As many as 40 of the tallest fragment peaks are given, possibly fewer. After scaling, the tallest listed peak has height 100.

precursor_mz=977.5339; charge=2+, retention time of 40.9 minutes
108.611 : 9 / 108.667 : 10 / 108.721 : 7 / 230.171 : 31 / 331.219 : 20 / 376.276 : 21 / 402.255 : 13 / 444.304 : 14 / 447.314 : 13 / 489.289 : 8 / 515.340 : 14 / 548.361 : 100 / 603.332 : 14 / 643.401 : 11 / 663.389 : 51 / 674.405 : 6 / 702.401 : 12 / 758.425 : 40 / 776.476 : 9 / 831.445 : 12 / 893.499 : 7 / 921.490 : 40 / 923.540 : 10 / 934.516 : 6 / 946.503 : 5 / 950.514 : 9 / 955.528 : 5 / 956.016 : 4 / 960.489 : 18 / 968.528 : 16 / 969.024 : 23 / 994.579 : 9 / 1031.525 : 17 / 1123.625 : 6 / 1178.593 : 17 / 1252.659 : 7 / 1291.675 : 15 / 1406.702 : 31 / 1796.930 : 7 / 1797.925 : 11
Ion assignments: 376.276 -> y1 +K[TMT6plex], 447.314 -> y2 +A, 548.361 -> y3 +T, 663.389 -> y4 +N[Deamidated], 776.476 -> y5 +I, 923.540 -> y6 +F, 994.579 -> y7 +A, 1123.625 -> y8 +E, 1252.659 -> y9 +E, 331.219 -> b1 +[TMT6plex]-T, 402.255 -> b2 +A, 489.289 -> b3 +S, 603.332 -> b4 +N, 702.401 -> b5 +V, 831.445 -> b6 +E, 960.489 -> b7 +E, 1031.525 -> b8 +A, 1178.593 -> b9 +F, 1291.675 -> b10 +I, 1406.702 -> b11 +N[Deamidated], 674.405 -> a5, 968.528 -> prec-H2O++, 969.024 -> prec-NH3++, 230.171 -> intact tag
Possible identities: {"[TMT6plex]-TASNVEEAFIN[Deamidated]TAK[TMT6plex]": "99%"}
Modifications: a TMT 6/10/11-plex tag on the N-terminus, deamidation on N11 and a TMT 6/10/11-plex tag on K14; Matched intensity: 71%; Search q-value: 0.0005

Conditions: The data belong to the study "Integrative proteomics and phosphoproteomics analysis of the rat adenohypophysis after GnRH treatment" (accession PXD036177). The sample analysed here came from Rattus norvegicus. Conditions of this sample: material: adenohypophysis; multiplexed conditions: negative control and GnRH (gonadorelin) treated. The proteins had been digested by trypsin. MS instrument: Q Exactive HF | fragmentation: HCD.